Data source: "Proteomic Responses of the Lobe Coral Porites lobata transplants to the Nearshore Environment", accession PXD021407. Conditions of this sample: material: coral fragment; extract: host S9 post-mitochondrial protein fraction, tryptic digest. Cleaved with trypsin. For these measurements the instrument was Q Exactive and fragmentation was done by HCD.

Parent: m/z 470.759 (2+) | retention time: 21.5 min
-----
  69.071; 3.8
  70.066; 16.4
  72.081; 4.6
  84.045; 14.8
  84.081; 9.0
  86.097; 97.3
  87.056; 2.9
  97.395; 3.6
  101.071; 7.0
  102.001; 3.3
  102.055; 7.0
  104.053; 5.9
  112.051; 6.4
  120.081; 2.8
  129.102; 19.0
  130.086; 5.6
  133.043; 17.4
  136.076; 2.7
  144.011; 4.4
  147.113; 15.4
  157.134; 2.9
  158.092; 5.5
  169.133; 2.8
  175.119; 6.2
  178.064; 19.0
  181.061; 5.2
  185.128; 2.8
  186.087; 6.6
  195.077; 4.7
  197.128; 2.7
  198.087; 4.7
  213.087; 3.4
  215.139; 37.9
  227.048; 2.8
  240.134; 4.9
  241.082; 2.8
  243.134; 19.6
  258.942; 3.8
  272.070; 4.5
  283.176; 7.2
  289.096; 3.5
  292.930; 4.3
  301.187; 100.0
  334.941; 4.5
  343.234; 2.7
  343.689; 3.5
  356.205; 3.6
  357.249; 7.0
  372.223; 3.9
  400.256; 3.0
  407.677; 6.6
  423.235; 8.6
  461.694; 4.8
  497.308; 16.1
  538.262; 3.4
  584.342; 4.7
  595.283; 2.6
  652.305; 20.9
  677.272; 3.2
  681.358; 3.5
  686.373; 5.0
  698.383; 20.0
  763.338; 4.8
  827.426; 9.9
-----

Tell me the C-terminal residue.
The residue is lysine (K).

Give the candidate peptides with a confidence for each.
{"IENSPGPVK": 0.99}

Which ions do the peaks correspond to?
70.066: P immonium
72.081: V immonium
84.045: E-18 immonium
84.081: K-17 immonium
86.097: L/I immonium
87.056: N immonium
102.055: E immonium
129.102: y1-18
130.086: y1-17
147.113: y1
215.139: a2
243.134: b2
343.234: y3
400.256: y4
497.308: y5
584.342: y6
681.358: y7-17
698.383: y7
827.426: y8

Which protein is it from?
Uncharacterized protein (PLOB_00022093, A0ABN8NPR3), residues 86 to 94.

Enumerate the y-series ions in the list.
y1, y3, y4, y5, y6, y7 and y8.